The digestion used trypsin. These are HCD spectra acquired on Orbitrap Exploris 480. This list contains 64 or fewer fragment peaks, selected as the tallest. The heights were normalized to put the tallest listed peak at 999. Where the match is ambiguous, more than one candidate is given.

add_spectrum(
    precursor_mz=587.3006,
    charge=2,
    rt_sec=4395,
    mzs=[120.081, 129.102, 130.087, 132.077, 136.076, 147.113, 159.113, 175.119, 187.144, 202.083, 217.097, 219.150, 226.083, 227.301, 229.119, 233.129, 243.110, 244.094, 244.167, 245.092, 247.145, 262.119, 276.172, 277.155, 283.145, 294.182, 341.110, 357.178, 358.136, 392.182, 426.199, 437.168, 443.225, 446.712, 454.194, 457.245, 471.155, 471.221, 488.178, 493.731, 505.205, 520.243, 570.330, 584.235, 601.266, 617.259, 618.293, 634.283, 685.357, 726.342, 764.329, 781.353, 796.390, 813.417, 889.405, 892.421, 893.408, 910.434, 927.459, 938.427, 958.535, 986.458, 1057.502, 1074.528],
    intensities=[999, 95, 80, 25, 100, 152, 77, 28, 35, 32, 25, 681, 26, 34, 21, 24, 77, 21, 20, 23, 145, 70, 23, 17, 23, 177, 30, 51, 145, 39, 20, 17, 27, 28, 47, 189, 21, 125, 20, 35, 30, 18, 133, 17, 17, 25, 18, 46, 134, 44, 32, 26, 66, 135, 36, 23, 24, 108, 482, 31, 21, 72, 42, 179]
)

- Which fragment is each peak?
  y1 +K 147.113
y2 +F 294.182
y3 +Y 457.245
y4 +L 570.330
y5 +D 685.357
y6 +Q 813.417
y7 +N 927.459
y8 +F 1074.528
b2 +VF 247.145
y1-H2O 129.102
y1-NH3 130.087
y2-H2O 276.172
y2-NH3 277.155
y6-NH3 796.390
y7-NH3 910.434
y8-NH3 1057.502
a2 219.150
internal DL 229.119
internal NQ 243.110
internal QD 244.094
internal FN 262.119
internal QDL 357.178
internal NQD 358.136
internal DLY 392.182
internal NQDL 471.221
internal FNQD 505.205
internal QDLY 520.243
immonium F 120.081
immonium Y 136.076

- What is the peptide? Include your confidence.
  - VFNQDLYFK (confidence 99%)

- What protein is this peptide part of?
  Pyruvate kinase (At3g52990, Q94KE3), residues 373 to 381 (not unique: other genes encoding it, 3).

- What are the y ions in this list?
  y1, y2, y3, y4, y5, y6, y7 and y8.

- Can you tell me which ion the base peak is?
  The ion at m/z 120.081 is immonium F, corresponding to the immonium ion of phenylalanine.